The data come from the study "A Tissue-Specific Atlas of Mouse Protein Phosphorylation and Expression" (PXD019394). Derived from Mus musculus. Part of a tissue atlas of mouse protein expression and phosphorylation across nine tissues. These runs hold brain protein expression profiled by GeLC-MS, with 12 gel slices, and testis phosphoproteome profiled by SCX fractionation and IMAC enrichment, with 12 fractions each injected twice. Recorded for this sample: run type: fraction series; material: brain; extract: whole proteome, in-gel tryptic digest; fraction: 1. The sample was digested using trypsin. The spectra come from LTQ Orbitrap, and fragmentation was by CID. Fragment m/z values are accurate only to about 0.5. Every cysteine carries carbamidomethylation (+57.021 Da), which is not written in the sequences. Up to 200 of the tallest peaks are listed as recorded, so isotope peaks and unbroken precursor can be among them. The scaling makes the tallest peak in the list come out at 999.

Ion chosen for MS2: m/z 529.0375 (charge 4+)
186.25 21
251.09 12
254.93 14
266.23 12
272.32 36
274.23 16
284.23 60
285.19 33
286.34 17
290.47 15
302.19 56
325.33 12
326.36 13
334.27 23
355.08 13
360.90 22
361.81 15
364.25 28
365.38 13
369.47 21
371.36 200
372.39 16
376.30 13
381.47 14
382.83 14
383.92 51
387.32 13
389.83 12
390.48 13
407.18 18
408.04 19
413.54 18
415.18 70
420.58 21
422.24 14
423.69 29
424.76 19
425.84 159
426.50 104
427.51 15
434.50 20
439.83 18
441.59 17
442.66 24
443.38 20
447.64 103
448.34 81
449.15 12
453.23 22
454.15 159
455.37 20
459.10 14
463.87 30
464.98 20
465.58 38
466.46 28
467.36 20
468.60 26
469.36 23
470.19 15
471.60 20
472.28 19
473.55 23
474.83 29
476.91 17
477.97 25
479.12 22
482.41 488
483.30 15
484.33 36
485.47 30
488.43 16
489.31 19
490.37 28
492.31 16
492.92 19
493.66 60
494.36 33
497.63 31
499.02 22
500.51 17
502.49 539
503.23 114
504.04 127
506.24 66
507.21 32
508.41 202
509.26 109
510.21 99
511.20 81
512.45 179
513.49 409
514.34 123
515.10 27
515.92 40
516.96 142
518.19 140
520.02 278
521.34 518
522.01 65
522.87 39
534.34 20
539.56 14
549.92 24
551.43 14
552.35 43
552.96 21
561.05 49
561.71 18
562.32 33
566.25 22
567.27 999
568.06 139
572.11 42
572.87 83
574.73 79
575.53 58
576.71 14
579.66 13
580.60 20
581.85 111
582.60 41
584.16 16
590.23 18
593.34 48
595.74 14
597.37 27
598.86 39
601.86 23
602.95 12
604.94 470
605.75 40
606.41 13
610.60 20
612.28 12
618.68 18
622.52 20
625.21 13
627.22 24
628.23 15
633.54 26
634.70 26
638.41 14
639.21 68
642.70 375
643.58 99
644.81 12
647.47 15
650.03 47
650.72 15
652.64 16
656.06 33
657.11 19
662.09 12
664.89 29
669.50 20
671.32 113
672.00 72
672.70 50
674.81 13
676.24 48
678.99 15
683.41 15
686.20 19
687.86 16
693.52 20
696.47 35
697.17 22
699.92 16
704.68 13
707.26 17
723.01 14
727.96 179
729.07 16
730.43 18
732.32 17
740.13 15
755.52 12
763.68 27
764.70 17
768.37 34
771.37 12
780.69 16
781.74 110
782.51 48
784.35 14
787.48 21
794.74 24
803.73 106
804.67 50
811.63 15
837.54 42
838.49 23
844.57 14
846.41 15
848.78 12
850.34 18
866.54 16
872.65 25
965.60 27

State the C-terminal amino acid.
Arginine (R)

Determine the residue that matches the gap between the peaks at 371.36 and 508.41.
The step is 137.05; histidine (H) has residue mass 137.06 and matches it.

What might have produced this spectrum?
* TSIIHGIDKPQCLAAHPVR: 99%

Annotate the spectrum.
b3 at 302.19 | y3 at 371.36 | y3+i at 372.39 | b4 at 415.18 | y11³⁺ at 426.50 | y13³⁺ at 502.49 | y4 at 508.41 | b14³⁺ at 512.45 | y14³⁺ at 521.34 | b5 at 552.35 | y15³⁺ at 567.27 | b16³⁺ at 581.85 | y16³⁺ at 604.94 | y17³⁺ at 642.70 | y14²⁺ at 781.74 | b15²⁺ at 803.73 | b8 at 837.54 | b8+i at 838.49 | b9 at 965.60

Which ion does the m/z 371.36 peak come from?
The signal at m/z 371.36 corresponds to y3, namely the last 3 residues (PVR), charge 1+.

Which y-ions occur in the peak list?
y3, y4, y11, y13, y14, y15, y16 and y17.

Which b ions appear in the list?
b3, b4, b5, b8, b9, b14, b15 and b16.

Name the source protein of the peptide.
Low-density lipoprotein receptor-related protein 1B (Lrp1b, Q9JI18), residues 1686 to 1704.